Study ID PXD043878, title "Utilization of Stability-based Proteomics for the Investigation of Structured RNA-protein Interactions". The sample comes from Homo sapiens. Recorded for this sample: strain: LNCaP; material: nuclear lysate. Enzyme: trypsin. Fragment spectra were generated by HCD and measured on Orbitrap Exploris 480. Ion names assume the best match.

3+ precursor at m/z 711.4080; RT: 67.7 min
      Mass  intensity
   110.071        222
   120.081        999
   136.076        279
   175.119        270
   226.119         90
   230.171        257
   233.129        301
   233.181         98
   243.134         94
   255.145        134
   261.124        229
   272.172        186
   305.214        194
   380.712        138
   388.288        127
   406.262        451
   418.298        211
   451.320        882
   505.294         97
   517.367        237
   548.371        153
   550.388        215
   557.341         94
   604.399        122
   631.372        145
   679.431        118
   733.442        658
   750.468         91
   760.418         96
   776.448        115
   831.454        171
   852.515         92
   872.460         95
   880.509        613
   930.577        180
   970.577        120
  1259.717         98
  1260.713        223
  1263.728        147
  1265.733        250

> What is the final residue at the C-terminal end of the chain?
The residue is lysine (K).

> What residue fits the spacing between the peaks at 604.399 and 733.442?
The spacing of 129.043 matches glutamate (E), whose residue mass is 129.043.

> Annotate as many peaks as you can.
[(120.081, "imm F"), (136.076, "imm Y"), (233.129, "int(PY-28)"), (243.134, "int(IE)"), (261.124, "int(PY)"), (305.214, "tag ion"), (418.298, "b1"), (451.320, "y1"), (517.367, "b2"), (550.388, "y2"), (604.399, "b3"), (679.431, "y3"), (733.442, "b4"), (750.468, "y4"), (852.515, "a5"), (880.509, "b5")]

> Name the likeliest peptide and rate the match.
1) [TMTpro]-LVSEFPYIEAEVK[TMTpro]: very strong

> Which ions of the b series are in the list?
b1, b2, b3, b4 and b5.

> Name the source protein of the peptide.
Glycerol-3-phosphate dehydrogenase, mitochondrial (GPD2, P43304), residues 526 to 538.

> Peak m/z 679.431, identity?
The signal at m/z 679.431 is annotated y3: the last 3 residues (EVK), charge 1+.

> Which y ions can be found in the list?
y1, y2, y3 and y4.